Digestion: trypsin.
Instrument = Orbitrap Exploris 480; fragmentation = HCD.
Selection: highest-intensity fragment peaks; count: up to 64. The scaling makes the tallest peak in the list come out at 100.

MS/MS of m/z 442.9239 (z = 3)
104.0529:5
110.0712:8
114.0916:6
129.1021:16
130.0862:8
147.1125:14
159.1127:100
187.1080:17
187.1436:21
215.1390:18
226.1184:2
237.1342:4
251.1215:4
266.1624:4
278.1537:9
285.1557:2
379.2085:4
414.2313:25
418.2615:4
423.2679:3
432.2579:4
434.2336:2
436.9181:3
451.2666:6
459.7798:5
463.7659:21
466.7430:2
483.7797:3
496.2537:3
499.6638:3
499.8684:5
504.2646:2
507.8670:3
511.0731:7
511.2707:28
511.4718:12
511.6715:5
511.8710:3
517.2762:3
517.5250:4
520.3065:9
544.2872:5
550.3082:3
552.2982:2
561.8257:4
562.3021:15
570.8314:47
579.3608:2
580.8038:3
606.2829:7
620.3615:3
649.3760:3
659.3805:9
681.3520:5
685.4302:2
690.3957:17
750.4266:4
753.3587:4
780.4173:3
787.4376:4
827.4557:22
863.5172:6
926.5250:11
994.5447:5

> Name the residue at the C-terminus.
That is lysine (K).

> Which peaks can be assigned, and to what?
{"M immonium": 104.0529, "H immonium": 110.0712, "y1-H2O+": 129.1021, "y1-NH3+": 130.0862, "y1+": 147.1125, "a2+": 159.1127, "b2+": 187.1080, "internal TL-CO": 187.1436, "internal TL": 215.1390, "internal VH": 237.1342, "internal HK": 266.1624, "y2+": 278.1537, "internal GNI": 285.1557, "y7++": 414.2313, "precursor-H2O+++": 436.9181, "internal TLVH": 451.2666, "y8++": 463.7659, "y9++": 520.3065, "y10-H2O++": 561.8257, "y5+": 562.3021, "y10++": 570.8314, "y11++": 620.3615, "y6+": 690.3957, "y7+": 827.4557, "y8+": 926.5250}

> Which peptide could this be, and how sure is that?
SVTLVHKGNIMK
Certainty: 99%

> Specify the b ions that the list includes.
b2.